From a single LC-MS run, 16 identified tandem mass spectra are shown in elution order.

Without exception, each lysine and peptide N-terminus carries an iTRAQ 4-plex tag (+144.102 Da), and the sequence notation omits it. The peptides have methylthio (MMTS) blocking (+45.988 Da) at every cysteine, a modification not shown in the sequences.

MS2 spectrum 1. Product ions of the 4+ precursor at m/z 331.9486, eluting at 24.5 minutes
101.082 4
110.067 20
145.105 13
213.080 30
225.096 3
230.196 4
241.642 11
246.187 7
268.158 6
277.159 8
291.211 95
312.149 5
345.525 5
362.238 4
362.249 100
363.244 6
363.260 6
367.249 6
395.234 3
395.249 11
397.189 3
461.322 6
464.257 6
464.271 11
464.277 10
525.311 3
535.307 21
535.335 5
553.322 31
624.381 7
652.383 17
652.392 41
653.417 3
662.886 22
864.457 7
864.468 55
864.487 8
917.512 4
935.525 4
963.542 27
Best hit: LHSAVPDVAK
P(correct): 99%
Other candidates: -
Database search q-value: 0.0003; Stretches of unproven order: L1-H2, P6-D7
Labelled peaks:
101.082 4 unassigned
110.067 20 unassigned
145.105 13 unassigned
213.080 30 unassigned
225.096 3 HS internal
230.196 4 a1
241.642 11 b3^2
246.187 7 unassigned
268.158 6 b4-H2O^2
277.159 8 b4^2
291.211 95 y1
312.149 5 unassigned
345.525 5 unassigned
362.238 4 unassigned
362.249 100 y2
363.244 6 unassigned
363.260 6 unassigned
367.249 6 a2
395.234 3 unassigned
395.249 11 b2
397.189 3 unassigned
461.322 6 y3
464.257 6 unassigned
464.271 11 b3-H2O
464.277 10 unassigned
525.311 3 unassigned
535.307 21 b4-H2O
535.335 5 unassigned
553.322 31 b4
624.381 7 unassigned
652.383 17 unassigned
652.392 41 b5
653.417 3 unassigned
662.886 22 unassigned
864.457 7 unassigned
864.468 55 b7
864.487 8 unassigned
917.512 4 unassigned
935.525 4 unassigned
963.542 27 b8

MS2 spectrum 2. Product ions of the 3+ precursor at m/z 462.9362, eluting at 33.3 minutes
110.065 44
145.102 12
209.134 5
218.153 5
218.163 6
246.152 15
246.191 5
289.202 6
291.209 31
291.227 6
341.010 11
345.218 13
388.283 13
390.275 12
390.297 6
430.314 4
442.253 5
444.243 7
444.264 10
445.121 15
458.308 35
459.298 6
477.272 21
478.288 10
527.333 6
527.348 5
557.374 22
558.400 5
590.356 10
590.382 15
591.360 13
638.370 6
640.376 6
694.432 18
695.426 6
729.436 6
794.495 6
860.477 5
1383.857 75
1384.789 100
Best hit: ELGITAMHVK
P(correct): 90%
Other candidates: -
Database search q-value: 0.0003; Stretches of unproven order: E1-G3, I4-A6, H8-K10
Labelled peaks:
110.065 44 unassigned
145.102 12 unassigned
209.134 5 unassigned
218.153 5 unassigned
218.163 6 unassigned
246.152 15 a1
246.191 5 unassigned
289.202 6 unassigned
291.209 31 unassigned
291.227 6 unassigned
341.010 11 unassigned
345.218 13 unassigned
388.283 13 unassigned
390.275 12 unassigned
390.297 6 unassigned
430.314 4 unassigned
442.253 5 unassigned
444.243 7 unassigned
444.264 10 b3
445.121 15 unassigned
458.308 35 unassigned
459.298 6 unassigned
477.272 21 unassigned
478.288 10 unassigned
527.333 6 unassigned
527.348 5 y3
557.374 22 unassigned
558.400 5 unassigned
590.356 10 unassigned
590.382 15 unassigned
591.360 13 unassigned
638.370 6 unassigned
640.376 6 b5-H2O
694.432 18 unassigned
695.426 6 unassigned
729.436 6 b6
794.495 6 unassigned
860.477 5 b7
1383.857 75 unassigned
1384.789 100 unassigned

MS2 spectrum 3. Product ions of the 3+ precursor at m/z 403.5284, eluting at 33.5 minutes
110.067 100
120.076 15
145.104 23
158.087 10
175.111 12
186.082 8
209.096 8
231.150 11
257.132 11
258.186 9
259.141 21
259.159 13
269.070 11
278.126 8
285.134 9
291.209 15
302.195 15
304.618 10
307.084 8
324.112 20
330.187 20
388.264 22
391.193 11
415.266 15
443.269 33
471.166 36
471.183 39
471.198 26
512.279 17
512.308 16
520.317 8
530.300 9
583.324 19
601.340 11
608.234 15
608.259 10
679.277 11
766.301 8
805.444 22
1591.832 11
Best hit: NALSAHFCR
P(correct): 99%
Other candidates: -
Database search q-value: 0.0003; Stretches of unproven order: N1-A2, C8-R9
Labelled peaks:
110.067 100 unassigned
120.076 15 unassigned
145.104 23 unassigned
158.087 10 unassigned
175.111 12 unassigned
186.082 8 unassigned
209.096 8 unassigned
231.150 11 unassigned
257.132 11 unassigned
258.186 9 unassigned
259.141 21 unassigned
259.159 13 unassigned
269.070 11 unassigned
278.126 8 unassigned
285.134 9 unassigned
291.209 15 unassigned
302.195 15 a2
304.618 10 y4^2
307.084 8 y2-NH3
324.112 20 y2
330.187 20 b2
388.264 22 unassigned
391.193 11 unassigned
415.266 15 a3
443.269 33 b3
471.166 36 unassigned
471.183 39 y3
471.198 26 unassigned
512.279 17 unassigned
512.308 16 unassigned
520.317 8 unassigned
530.300 9 b4
583.324 19 b5-H2O
601.340 11 b5
608.234 15 y4
608.259 10 unassigned
679.277 11 y5
766.301 8 y6
805.444 22 unassigned
1591.832 11 unassigned

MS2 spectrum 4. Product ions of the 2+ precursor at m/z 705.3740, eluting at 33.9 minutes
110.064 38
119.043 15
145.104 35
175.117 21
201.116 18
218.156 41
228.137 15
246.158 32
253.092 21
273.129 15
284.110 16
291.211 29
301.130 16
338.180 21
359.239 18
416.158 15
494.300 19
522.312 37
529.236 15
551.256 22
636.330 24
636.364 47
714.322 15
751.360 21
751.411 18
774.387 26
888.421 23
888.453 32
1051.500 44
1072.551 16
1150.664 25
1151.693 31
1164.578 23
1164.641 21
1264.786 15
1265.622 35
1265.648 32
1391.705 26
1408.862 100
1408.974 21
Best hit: TLYHDLNAYR
P(correct): 99%
Other candidates: -
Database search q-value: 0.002; Stretches of unproven order: L6-A8
Labelled peaks:
110.064 38 unassigned
119.043 15 unassigned
145.104 35 unassigned
175.117 21 y1
201.116 18 unassigned
218.156 41 unassigned
228.137 15 unassigned
246.158 32 b1
253.092 21 unassigned
273.129 15 unassigned
284.110 16 unassigned
291.211 29 unassigned
301.130 16 unassigned
338.180 21 y2
359.239 18 b2
416.158 15 YHD internal
494.300 19 a3
522.312 37 b3
529.236 15 LYHD internal
551.256 22 unassigned
636.330 24 unassigned
636.364 47 unassigned
714.322 15 unassigned
751.360 21 y6
751.411 18 unassigned
774.387 26 b5
888.421 23 y7
888.453 32 unassigned
1051.500 44 y8
1072.551 16 b8
1150.664 25 unassigned
1151.693 31 unassigned
1164.578 23 y9
1164.641 21 unassigned
1264.786 15 unassigned
1265.622 35 unassigned
1265.648 32 unassigned
1391.705 26 unassigned
1408.862 100 unassigned
1408.974 21 unassigned

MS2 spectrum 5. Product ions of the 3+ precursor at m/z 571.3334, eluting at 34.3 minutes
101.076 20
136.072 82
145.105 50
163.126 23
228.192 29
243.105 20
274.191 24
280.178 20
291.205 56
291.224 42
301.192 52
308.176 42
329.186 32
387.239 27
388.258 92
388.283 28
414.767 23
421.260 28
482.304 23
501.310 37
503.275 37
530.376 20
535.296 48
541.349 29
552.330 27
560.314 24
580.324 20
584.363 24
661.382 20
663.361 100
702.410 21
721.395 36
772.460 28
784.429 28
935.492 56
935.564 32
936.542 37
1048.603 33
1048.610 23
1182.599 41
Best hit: LKPGSGYGYGLGVR
P(correct): 90%
Other candidates: -
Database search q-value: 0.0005; Stretches of unproven order: L1-K2, P3-G6, G10-G12, V13-R14
Labelled peaks:
101.076 20 unassigned
136.072 82 unassigned
145.105 50 unassigned
163.126 23 unassigned
228.192 29 unassigned
243.105 20 unassigned
274.191 24 y2
280.178 20 unassigned
291.205 56 unassigned
291.224 42 unassigned
301.192 52 unassigned
308.176 42 unassigned
329.186 32 unassigned
387.239 27 unassigned
388.258 92 unassigned
388.283 28 unassigned
414.767 23 b6^2
421.260 28 unassigned
482.304 23 unassigned
501.310 37 y5
503.275 37 unassigned
530.376 20 unassigned
535.296 48 unassigned
541.349 29 unassigned
552.330 27 unassigned
560.314 24 unassigned
580.324 20 unassigned
584.363 24 unassigned
661.382 20 unassigned
663.361 100 unassigned
702.410 21 unassigned
721.395 36 y7
772.460 28 unassigned
784.429 28 unassigned
935.492 56 unassigned
935.564 32 unassigned
936.542 37 unassigned
1048.603 33 b8
1048.610 23 unassigned
1182.599 41 y12

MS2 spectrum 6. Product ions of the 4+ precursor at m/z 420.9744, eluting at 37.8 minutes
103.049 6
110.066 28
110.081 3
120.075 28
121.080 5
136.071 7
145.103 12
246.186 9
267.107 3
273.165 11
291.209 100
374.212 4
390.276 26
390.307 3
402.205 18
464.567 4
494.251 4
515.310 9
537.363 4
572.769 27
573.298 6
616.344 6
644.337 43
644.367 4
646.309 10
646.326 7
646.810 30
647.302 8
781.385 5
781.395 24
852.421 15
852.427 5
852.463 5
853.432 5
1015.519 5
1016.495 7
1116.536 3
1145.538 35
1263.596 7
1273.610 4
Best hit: QEIEHAYEFVK
P(correct): 99%
Other candidates: -
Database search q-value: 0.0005; Stretches of unproven order: I3-E4, Y7-E8
Labelled peaks:
103.049 6 unassigned
110.066 28 unassigned
110.081 3 unassigned
120.075 28 unassigned
121.080 5 unassigned
136.071 7 unassigned
145.103 12 unassigned
246.186 9 unassigned
267.107 3 unassigned
273.165 11 b1
291.209 100 y1
374.212 4 a2
390.276 26 y2
390.307 3 unassigned
402.205 18 b2
464.567 4 unassigned
494.251 4 unassigned
515.310 9 unassigned
537.363 4 unassigned
572.769 27 b8^2
573.298 6 unassigned
616.344 6 unassigned
644.337 43 b4
644.367 4 unassigned
646.309 10 b9^2
646.326 7 unassigned
646.810 30 unassigned
647.302 8 unassigned
781.385 5 unassigned
781.395 24 b5
852.421 15 unassigned
852.427 5 b6
852.463 5 unassigned
853.432 5 b6 13C
1015.519 5 unassigned
1016.495 7 unassigned
1116.536 3 unassigned
1145.538 35 unassigned
1263.596 7 unassigned
1273.610 4 b9-H2O

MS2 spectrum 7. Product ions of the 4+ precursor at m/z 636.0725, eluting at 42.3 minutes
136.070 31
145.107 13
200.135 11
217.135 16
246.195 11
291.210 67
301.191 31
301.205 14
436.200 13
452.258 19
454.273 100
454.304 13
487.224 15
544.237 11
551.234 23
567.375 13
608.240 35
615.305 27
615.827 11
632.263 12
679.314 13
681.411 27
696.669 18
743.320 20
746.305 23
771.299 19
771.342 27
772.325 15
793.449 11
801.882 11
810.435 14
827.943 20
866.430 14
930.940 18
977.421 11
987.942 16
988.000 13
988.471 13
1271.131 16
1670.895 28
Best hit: SGM[Oxidation]DGYVSKPFEEENLYK
P(correct): 99%
Other candidates: -
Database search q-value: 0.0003; Stretches of unproven order: S1-M3, V7-K9, P10-E12
Labelled peaks:
136.070 31 unassigned
145.107 13 intact tag
200.135 11 unassigned
217.135 16 unassigned
246.195 11 unassigned
291.210 67 y1
301.191 31 unassigned
301.205 14 unassigned
436.200 13 b3
452.258 19 unassigned
454.273 100 y2
454.304 13 unassigned
487.224 15 b4-CH4SO
544.237 11 unassigned
551.234 23 b4
567.375 13 unassigned
608.240 35 b5
615.305 27 b9^2
615.827 11 unassigned
632.263 12 unassigned
679.314 13 unassigned
681.411 27 y4
696.669 18 unassigned
743.320 20 unassigned
746.305 23 unassigned
771.299 19 b6
771.342 27 unassigned
772.325 15 unassigned
793.449 11 unassigned
801.882 11 b12^2
810.435 14 y5
827.943 20 y11-NH3^2
866.430 14 unassigned
930.940 18 b14^2
977.421 11 unassigned
987.942 16 b15^2
988.000 13 unassigned
988.471 13 unassigned
1271.131 16 unassigned
1670.895 28 unassigned

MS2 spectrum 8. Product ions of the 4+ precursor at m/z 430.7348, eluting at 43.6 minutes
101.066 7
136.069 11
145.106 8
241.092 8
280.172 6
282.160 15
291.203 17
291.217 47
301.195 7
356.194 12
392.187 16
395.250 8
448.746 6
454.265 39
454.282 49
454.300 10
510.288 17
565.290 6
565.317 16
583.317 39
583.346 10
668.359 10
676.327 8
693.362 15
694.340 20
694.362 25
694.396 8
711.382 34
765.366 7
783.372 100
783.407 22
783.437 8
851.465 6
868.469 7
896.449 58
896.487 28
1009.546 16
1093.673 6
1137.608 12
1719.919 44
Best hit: HIDTGDLIQEYK
P(correct): 99%
Other candidates: -
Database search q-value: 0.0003; Stretches of unproven order: H1-I2, T4-G5
Labelled peaks:
101.066 7 unassigned
136.069 11 unassigned
145.106 8 unassigned
241.092 8 unassigned
280.172 6 unassigned
282.160 15 unassigned
291.203 17 unassigned
291.217 47 y1
301.195 7 unassigned
356.194 12 y4^2
392.187 16 b6^2
395.250 8 b2
448.746 6 unassigned
454.265 39 unassigned
454.282 49 y2
454.300 10 unassigned
510.288 17 b3
565.290 6 unassigned
565.317 16 y3-H2O
583.317 39 y3
583.346 10 unassigned
668.359 10 b5
676.327 8 unassigned
693.362 15 y4-H2O
694.340 20 unassigned
694.362 25 y4-NH3
694.396 8 unassigned
711.382 34 y4
765.366 7 b6-H2O
783.372 100 b6
783.407 22 unassigned
783.437 8 unassigned
851.465 6 unassigned
868.469 7 a7
896.449 58 b7
896.487 28 unassigned
1009.546 16 b8
1093.673 6 unassigned
1137.608 12 b9
1719.919 44 prec

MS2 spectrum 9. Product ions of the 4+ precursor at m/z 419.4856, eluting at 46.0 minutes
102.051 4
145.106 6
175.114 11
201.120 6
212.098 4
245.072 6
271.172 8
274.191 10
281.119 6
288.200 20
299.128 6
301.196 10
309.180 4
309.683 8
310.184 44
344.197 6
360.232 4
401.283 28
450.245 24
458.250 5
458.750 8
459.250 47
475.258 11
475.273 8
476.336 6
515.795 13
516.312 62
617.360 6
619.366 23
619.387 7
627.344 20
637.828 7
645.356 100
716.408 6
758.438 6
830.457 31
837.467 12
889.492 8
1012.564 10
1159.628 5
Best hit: SKDPNSLEDLLR
P(correct): 99%
Other candidates: -
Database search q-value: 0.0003; Stretches of unproven order: S1-D3, L11-R12
Labelled peaks:
102.051 4 unassigned
145.106 6 unassigned
175.114 11 unassigned
201.120 6 unassigned
212.098 4 unassigned
245.072 6 unassigned
271.172 8 y2-NH3
274.191 10 unassigned
281.119 6 unassigned
288.200 20 y2
299.128 6 unassigned
301.196 10 unassigned
309.180 4 unassigned
309.683 8 unassigned
310.184 44 b3^2
344.197 6 unassigned
360.232 4 unassigned
401.283 28 y3
450.245 24 b6-H2O^2
458.250 5 unassigned
458.750 8 unassigned
459.250 47 b6^2
475.258 11 unassigned
475.273 8 unassigned
476.336 6 a2
515.795 13 b7^2
516.312 62 y4
617.360 6 unassigned
619.366 23 b3
619.387 7 unassigned
627.344 20 y5-H2O
637.828 7 b9^2
645.356 100 y5
716.408 6 b4
758.438 6 y6
830.457 31 b5
837.467 12 unassigned
889.492 8 unassigned
1012.564 10 b7-H2O
1159.628 5 b8

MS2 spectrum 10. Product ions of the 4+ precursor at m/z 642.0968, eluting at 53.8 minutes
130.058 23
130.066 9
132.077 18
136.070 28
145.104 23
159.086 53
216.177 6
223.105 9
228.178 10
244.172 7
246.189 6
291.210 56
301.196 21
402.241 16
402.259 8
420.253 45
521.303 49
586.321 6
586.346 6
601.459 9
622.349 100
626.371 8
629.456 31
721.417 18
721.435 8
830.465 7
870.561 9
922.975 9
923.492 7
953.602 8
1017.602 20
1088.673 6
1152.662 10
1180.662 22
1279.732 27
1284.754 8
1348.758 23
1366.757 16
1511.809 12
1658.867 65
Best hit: VLKPGSM[Oxidation]YVSYEWVTTEK
P(correct): 99%
Other candidates: -
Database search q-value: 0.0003; Stretches of unproven order: V1-K3, P4-S6, Y11-E12
Labelled peaks:
130.058 23 unassigned
130.066 9 unassigned
132.077 18 unassigned
136.070 28 unassigned
145.104 23 unassigned
159.086 53 unassigned
216.177 6 unassigned
223.105 9 unassigned
228.178 10 unassigned
244.172 7 unassigned
246.189 6 unassigned
291.210 56 y1
301.196 21 unassigned
402.241 16 y2-H2O
402.259 8 unassigned
420.253 45 y2
521.303 49 y3
586.321 6 unassigned
586.346 6 unassigned
601.459 9 a3
622.349 100 y4
626.371 8 unassigned
629.456 31 b3
721.417 18 y5
721.435 8 unassigned
830.465 7 unassigned
870.561 9 b6
922.975 9 b13^2
923.492 7 unassigned
953.602 8 b7-CH4SO
1017.602 20 b7
1088.673 6 unassigned
1152.662 10 a8
1180.662 22 b8
1279.732 27 b9
1284.754 8 unassigned
1348.758 23 b10-H2O
1366.757 16 b10
1511.809 12 b11-H2O
1658.867 65 b12

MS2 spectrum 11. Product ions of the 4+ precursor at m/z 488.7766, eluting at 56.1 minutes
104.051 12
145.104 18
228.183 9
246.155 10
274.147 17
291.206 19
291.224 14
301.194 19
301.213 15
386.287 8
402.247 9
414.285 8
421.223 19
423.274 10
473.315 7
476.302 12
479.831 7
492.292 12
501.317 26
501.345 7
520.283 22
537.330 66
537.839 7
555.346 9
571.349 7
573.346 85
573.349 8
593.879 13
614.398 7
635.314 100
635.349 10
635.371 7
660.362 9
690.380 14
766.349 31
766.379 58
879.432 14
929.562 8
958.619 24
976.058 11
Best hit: EFVDMLDLKPGQK
P(correct): 99%
Other candidates: -
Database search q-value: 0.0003; Stretches of unproven order: G11-K13
Labelled peaks:
104.051 12 imm. M
145.104 18 unassigned
228.183 9 unassigned
246.155 10 a1
274.147 17 b1
291.206 19 unassigned
291.224 14 unassigned
301.194 19 unassigned
301.213 15 unassigned
386.287 8 LK internal
402.247 9 y2-NH3
414.285 8 unassigned
421.223 19 b2
423.274 10 y5^2
473.315 7 unassigned
476.302 12 y3
479.831 7 unassigned
492.292 12 a3
501.317 26 DLK internal
501.345 7 unassigned
520.283 22 b3
537.330 66 y7^2
537.839 7 unassigned
555.346 9 unassigned
571.349 7 unassigned
573.346 85 unassigned
573.349 8 y4
593.879 13 y8^2
614.398 7 LDLK internal
635.314 100 b4
635.349 10 unassigned
635.371 7 unassigned
660.362 9 unassigned
690.380 14 b9^2
766.349 31 b5
766.379 58 unassigned
879.432 14 b6
929.562 8 unassigned
958.619 24 y6
976.058 11 unassigned

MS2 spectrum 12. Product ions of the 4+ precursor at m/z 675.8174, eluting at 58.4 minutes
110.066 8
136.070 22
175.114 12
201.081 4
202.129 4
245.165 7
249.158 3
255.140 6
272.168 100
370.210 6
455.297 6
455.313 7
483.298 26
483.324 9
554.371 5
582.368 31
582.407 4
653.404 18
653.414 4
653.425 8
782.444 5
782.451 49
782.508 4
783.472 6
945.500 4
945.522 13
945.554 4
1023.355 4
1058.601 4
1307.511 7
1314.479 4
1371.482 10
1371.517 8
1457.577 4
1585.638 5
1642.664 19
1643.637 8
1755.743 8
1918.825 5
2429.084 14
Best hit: GAPIVAEYLGGAVNCDAHHM[Oxidation]TDPR
P(correct): 90%
Other candidates: -
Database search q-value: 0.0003; Stretches of unproven order: A2-I4, G11-A12, V13-D22, P23-R24
Labelled peaks:
110.066 8 unassigned
136.070 22 unassigned
175.114 12 unassigned
201.081 4 unassigned
202.129 4 b1
245.165 7 unassigned
249.158 3 unassigned
255.140 6 y2-NH3
272.168 100 y2
370.210 6 unassigned
455.297 6 unassigned
455.313 7 a4
483.298 26 b4
483.324 9 unassigned
554.371 5 unassigned
582.368 31 b5
582.407 4 unassigned
653.404 18 unassigned
653.414 4 b6
653.425 8 unassigned
782.444 5 unassigned
782.451 49 b7
782.508 4 unassigned
783.472 6 unassigned
945.500 4 unassigned
945.522 13 b8
945.554 4 unassigned
1023.355 4 unassigned
1058.601 4 b9
1307.511 7 unassigned
1314.479 4 unassigned
1371.482 10 unassigned
1371.517 8 unassigned
1457.577 4 y12
1585.638 5 y14
1642.664 19 y15
1643.637 8 unassigned
1755.743 8 y16
1918.825 5 y17
2429.084 14 b22

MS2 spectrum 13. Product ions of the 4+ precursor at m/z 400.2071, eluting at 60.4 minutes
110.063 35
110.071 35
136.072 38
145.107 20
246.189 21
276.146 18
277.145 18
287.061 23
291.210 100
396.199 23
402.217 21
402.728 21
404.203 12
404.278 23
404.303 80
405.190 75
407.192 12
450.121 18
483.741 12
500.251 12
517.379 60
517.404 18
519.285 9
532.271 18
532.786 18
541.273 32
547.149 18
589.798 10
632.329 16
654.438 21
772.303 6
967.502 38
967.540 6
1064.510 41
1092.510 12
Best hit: MELNYCHILK
P(correct): 99%
Other candidates: -
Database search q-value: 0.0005; Stretches of unproven order: L3-N4
Labelled peaks:
110.063 35 unassigned
110.071 35 imm. H
136.072 38 unassigned
145.107 20 intact tag
246.189 21 unassigned
276.146 18 b1
277.145 18 unassigned
287.061 23 CH internal
291.210 100 y1
396.199 23 unassigned
402.217 21 y5^2
402.728 21 unassigned
404.203 12 unassigned
404.278 23 unassigned
404.303 80 y2
405.190 75 b2
407.192 12 unassigned
450.121 18 YCH internal
483.741 12 unassigned
500.251 12 unassigned
517.379 60 y3
517.404 18 unassigned
519.285 9 unassigned
532.271 18 y7-NH3^2
532.786 18 unassigned
541.273 32 unassigned
547.149 18 unassigned
589.798 10 unassigned
632.329 16 b4
654.438 21 y4
772.303 6 unassigned
967.502 38 unassigned
967.540 6 unassigned
1064.510 41 unassigned
1092.510 12 unassigned

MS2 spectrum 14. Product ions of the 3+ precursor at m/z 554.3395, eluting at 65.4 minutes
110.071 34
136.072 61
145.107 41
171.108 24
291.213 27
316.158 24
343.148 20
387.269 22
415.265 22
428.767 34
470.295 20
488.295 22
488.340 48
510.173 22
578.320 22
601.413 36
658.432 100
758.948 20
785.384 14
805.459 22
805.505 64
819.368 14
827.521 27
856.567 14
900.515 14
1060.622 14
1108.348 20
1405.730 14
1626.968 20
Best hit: KLYYFGITLVR
P(correct): 90%
Other candidates: -
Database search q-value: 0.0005; Stretches of unproven order: K1-Y4, I7-R11
Labelled peaks:
110.071 34 unassigned
136.072 61 unassigned
145.107 41 unassigned
171.108 24 unassigned
291.213 27 unassigned
316.158 24 unassigned
343.148 20 unassigned
387.269 22 unassigned
415.265 22 unassigned
428.767 34 b4^2
470.295 20 unassigned
488.295 22 unassigned
488.340 48 unassigned
510.173 22 unassigned
578.320 22 unassigned
601.413 36 y5
658.432 100 y6
758.948 20 unassigned
785.384 14 unassigned
805.459 22 unassigned
805.505 64 y7
819.368 14 unassigned
827.521 27 unassigned
856.567 14 unassigned
900.515 14 unassigned
1060.622 14 b6
1108.348 20 unassigned
1405.730 14 unassigned
1626.968 20 unassigned

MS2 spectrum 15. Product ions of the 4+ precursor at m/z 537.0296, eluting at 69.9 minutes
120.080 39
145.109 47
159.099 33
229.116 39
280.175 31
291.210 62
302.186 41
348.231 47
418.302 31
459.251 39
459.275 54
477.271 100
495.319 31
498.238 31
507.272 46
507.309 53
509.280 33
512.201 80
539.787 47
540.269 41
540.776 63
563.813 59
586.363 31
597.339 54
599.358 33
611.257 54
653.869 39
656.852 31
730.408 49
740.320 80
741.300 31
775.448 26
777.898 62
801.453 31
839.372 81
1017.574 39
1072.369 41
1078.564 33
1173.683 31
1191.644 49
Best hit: KGEEAYNLIVEVSCTR
P(correct): 90%
Other candidates: -
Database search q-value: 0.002; Stretches of unproven order: K1-E3, E4-N7, S13-R16
Labelled peaks:
120.080 39 unassigned
145.109 47 intact tag
159.099 33 unassigned
229.116 39 unassigned
280.175 31 unassigned
291.210 62 unassigned
302.186 41 b3^2
348.231 47 unassigned
418.302 31 unassigned
459.251 39 unassigned
459.275 54 unassigned
477.271 100 unassigned
495.319 31 unassigned
498.238 31 unassigned
507.272 46 unassigned
507.309 53 unassigned
509.280 33 unassigned
512.201 80 y4
539.787 47 unassigned
540.269 41 unassigned
540.776 63 b7^2
563.813 59 unassigned
586.363 31 unassigned
597.339 54 unassigned
599.358 33 unassigned
611.257 54 y5
653.869 39 b9^2
656.852 31 unassigned
730.408 49 unassigned
740.320 80 y6
741.300 31 unassigned
775.448 26 unassigned
777.898 62 unassigned
801.453 31 unassigned
839.372 81 y7
1017.574 39 unassigned
1072.369 41 unassigned
1078.564 33 unassigned
1173.683 31 unassigned
1191.644 49 unassigned

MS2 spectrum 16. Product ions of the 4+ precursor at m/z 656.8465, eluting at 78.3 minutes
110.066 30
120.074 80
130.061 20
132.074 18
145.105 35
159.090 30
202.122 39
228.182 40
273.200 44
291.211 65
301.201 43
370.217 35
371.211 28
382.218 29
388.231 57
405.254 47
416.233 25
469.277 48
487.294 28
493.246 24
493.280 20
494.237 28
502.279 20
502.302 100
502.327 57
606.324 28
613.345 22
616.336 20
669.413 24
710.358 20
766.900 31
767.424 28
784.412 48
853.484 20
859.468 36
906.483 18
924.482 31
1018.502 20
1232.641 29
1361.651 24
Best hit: GVSVPALDKDCLWEFQPNK
P(correct): 99%
Other candidates: -
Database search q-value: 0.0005; Stretches of unproven order: G1-V2, P5-C11, F15-Q16
Labelled peaks:
110.066 30 unassigned
120.074 80 unassigned
130.061 20 unassigned
132.074 18 unassigned
145.105 35 unassigned
159.090 30 imm. W
202.122 39 unassigned
228.182 40 unassigned
273.200 44 a2
291.211 65 y1
301.201 43 b2
370.217 35 b3-H2O
371.211 28 unassigned
382.218 29 unassigned
388.231 57 b3
405.254 47 y2
416.233 25 unassigned
469.277 48 b4-H2O
487.294 28 b4
493.246 24 unassigned
493.280 20 unassigned
494.237 28 unassigned
502.279 20 unassigned
502.302 100 y3
502.327 57 unassigned
606.324 28 unassigned
613.345 22 y4-NH3
616.336 20 LDKD internal
669.413 24 unassigned
710.358 20 b11^2
766.900 31 b12^2
767.424 28 unassigned
784.412 48 unassigned
853.484 20 unassigned
859.468 36 unassigned
906.483 18 y6
924.482 31 b14^2
1018.502 20 unassigned
1232.641 29 unassigned
1361.651 24 unassigned

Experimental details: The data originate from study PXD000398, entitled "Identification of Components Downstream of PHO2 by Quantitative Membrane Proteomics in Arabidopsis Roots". Sample: Arabidopsis thaliana. Conditions of this sample: material: root; fraction: SCX fraction 48. Peptides were generated by digestion with trypsin. Instrument for these spectra: TripleTOF 5600.